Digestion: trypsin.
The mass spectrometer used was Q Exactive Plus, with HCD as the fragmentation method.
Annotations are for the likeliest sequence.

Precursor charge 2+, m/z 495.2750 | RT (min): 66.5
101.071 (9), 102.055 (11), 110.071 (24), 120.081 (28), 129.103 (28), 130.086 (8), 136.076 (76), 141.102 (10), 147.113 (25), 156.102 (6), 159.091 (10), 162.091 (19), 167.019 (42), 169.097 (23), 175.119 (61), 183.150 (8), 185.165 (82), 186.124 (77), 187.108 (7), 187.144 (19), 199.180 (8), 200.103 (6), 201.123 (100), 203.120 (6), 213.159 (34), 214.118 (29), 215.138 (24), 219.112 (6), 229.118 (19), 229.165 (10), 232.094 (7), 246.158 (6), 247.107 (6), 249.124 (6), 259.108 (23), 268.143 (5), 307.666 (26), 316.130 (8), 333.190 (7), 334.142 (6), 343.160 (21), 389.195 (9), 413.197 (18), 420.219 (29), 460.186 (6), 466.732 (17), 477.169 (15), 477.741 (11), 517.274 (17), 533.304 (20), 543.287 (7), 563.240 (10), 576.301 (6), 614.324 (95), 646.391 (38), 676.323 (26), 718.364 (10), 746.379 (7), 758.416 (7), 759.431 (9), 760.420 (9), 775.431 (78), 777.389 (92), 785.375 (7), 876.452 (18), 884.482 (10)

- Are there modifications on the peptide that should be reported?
  No modification to report.

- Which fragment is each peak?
  175.119 → y1 +R
517.274 → y4 +IND
614.324 → y5 +P
307.666 → y5^2
777.389 → y6 +Y
389.195 → y6^2
876.452 → y7 +V
213.159 → b2 +LV
185.165 → a2
343.160 → int. IND
136.076 → imm Y

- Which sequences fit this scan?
  LVYPINDR
ID confidence: 95%

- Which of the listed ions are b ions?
  b2.

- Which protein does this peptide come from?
  Outer membrane protein OmpV (ompV, P06111), residues 212 to 219.

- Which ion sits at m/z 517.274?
  The peak at m/z 517.274 is the ion y4, which here means the last 4 residues (INDR), charge 1+.

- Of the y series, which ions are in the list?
  y1, y4, y5, y6 and y7.